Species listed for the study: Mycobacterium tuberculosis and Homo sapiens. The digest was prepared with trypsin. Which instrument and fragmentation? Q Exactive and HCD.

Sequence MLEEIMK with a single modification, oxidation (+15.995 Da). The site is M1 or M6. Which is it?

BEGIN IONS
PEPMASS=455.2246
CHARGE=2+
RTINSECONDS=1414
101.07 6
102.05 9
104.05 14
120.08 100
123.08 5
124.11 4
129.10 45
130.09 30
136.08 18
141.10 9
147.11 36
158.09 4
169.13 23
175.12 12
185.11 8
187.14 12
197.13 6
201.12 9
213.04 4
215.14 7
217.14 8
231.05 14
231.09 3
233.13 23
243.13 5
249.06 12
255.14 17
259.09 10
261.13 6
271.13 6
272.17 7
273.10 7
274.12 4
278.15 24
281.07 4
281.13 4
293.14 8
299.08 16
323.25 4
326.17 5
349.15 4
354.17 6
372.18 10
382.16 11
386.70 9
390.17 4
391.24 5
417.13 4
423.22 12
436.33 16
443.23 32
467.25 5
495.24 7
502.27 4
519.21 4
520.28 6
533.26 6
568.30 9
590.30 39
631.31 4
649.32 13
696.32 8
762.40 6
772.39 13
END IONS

It sits on M1: M[Oxidation]LEEIMK. A fit to y_2 at 278.15, y_4 at 520.28 and y_5 at 649.32 is obtained with M1 and not with M6.

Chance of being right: 0.99
Fragment annotation: 102.05 -> imm. E, 104.05 -> imm. M, 129.10 -> y_1-H2O, 130.09 -> y_1-NH3, 147.11 -> y_1, 197.13 -> b_2-CH4SO, 233.13 -> a_2, 261.13 -> b_2, 278.15 -> y_2, 326.17 -> b_3-CH4SO, 354.17 -> LEE-H2O internal, 372.18 -> LEE internal, 390.17 -> b_3, 391.24 -> y_3, 423.22 -> parent-CH4SO++, 502.27 -> y_4-H2O, 519.21 -> b_4, 520.28 -> y_4, 631.31 -> y_5-H2O, 649.32 -> y_5, 762.40 -> y_6